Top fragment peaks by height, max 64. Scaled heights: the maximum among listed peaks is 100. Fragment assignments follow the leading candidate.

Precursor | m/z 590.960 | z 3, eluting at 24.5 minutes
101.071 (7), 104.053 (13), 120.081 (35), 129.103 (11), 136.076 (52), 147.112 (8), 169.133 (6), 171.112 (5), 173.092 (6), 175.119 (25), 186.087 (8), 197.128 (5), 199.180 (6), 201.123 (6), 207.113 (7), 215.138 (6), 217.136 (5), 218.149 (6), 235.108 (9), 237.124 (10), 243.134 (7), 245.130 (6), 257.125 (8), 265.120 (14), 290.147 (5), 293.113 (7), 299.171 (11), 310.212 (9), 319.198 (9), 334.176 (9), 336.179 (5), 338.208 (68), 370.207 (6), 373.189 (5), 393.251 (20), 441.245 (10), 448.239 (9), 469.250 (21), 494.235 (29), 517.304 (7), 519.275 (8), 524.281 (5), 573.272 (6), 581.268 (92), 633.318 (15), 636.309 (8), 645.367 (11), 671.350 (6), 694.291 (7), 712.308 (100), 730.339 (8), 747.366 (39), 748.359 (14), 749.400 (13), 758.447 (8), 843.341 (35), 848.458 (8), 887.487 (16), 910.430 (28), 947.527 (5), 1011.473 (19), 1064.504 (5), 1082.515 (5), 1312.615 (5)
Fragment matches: y1 at 147.112, y2 at 218.149, y3 at 319.198, y4 at 448.239, y5 at 519.275, y6 at 633.318, y7 at 747.366, y8 at 910.430, y9 at 1011.473, y10 at 1082.515, b2 at 171.112, b3 at 299.171, b4 at 370.207, b5 at 441.245, y1-H2O at 129.103, y2-NH3 at 201.123, y7-NH3 at 730.339, y10-H2O at 1064.504, y12-H2O at 1312.615, b7-H2O at 671.350, internal GQA at 257.125, internal AAF at 290.147, immonium Q at 101.071, immonium F at 120.081, immonium Y at 136.076
Proposed sequence: LGQAAFTATYNNAETAK [99%]
PTMs: none
Elemental formula: C77H119N21O27
Explained intensity: 34%
Bonds covered: 14 of 16
Protein's organism: Vibrio cholerae
Neutral mass: 1769.858 Da

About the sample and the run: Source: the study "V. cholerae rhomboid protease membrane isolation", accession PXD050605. The sample comes from Vibrio cholerae O1 biovar El Tor str. N16961. Digestion enzyme: trypsin. Spectra were acquired on Orbitrap Fusion Lumos.